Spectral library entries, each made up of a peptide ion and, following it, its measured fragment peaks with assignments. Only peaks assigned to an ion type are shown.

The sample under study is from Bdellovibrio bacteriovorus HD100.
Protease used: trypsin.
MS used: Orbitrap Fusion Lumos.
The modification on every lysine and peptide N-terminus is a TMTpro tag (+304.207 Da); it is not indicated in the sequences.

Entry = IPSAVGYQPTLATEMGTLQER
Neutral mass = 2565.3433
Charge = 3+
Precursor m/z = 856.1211
No.	mass	INTENSITY	label
1	136.075	521	immonium Y
2	221.092	122	int(GY)
3	292.128	107	int(YQ)
4	312.191	119	int(PTL)
5	390.303	142	a1+
6	418.298	1000	b1+
7	432.219	130	y3+
8	602.381	209	b3+
9	645.423	101	a4+
10	655.410	115	b4-H2O+
11	673.418	555	b4+
12	703.366	286	y6+
13	772.488	363	b5+
14	829.509	695	b6+
15	834.409	174	y7+
16	963.457	146	y8+
17	992.573	245	b7+
18	1064.503	283	y9+
19	1120.625	274	b8+
20	1135.535	349	y10+
21	1248.612	96	y11+
22	1428.703	125	y13-H2O+
23	1446.721	437	y13+
24	1447.716	454	y13+ iso1
Match confidence: 0.99

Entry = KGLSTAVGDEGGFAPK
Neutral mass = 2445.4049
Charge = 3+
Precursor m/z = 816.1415
No.	mass	INTENSITY	label
1	274.690	64	y2++
2	305.214	50	cleaved tag
3	451.319	129	y1+
4	454.314	72	b3++
5	497.830	71	b4++
6	548.372	1000	y2+
7	574.865	45	b6-H2O++
8	583.872	354	b6++
9	619.409	266	y3+
10	633.406	247	b7++
11	661.916	65	b8++
12	719.431	240	b9++
13	737.514	44	b1+
14	766.479	54	y4+
15	783.951	104	b10++
16	810.470	45	precursor-NH3+++
17	812.461	63	b11++
18	823.499	62	y5+
19	840.972	234	b12++
20	880.519	93	y6+
21	914.507	119	b13++
22	915.008	149	b13++ iso1
23	950.025	67	b14++
24	950.527	120	b14++ iso1
25	1009.556	62	y7+
26	1181.611	106	y9+
Match confidence: 0.99

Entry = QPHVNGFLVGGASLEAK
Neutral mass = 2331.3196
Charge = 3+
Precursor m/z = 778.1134
No.	mass	INTENSITY	label
1	305.214	605	cleaved tag
2	334.196	673	b3++
3	433.272	401	b1+
4	440.752	307	b5++
5	451.320	896	y1+
6	469.262	830	b6++
7	522.356	434	y2+
8	542.796	1000	b7++
9	599.338	631	b8++
10	651.400	376	y3+
Match confidence: 0.99

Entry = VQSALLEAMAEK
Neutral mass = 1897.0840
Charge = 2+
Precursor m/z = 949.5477
No.	mass	INTENSITY	label
1	305.214	396	cleaved tag
2	376.287	356	a1+
3	404.282	1000	b1+
4	451.319	789	y1+
5	532.341	490	b2+
6	580.361	533	y2+
7	619.373	408	b3+
8	651.399	527	y3+
9	662.413	147	a4+
10	672.396	110	b4-H2O+
11	690.410	784	b4+
12	775.497	141	a5+
13	782.438	407	y4+
14	803.495	980	b5+
15	853.475	508	y5+
16	916.576	694	b6+
17	940.546	182	precursor-H2O++
18	941.035	123	precursor-NH3++
19	982.518	592	y6+
20	1045.619	750	b7+
21	1095.602	502	y7+
22	1116.657	762	b8+
23	1208.684	240	y8+
24	1247.694	339	b9+
25	1279.722	177	y9+
26	1318.732	217	b10+
27	1366.761	242	y10+
28	1447.789	199	b11+
29	1477.786	133	y11-NH3+
30	1494.814	288	y11+
Match confidence: 0.99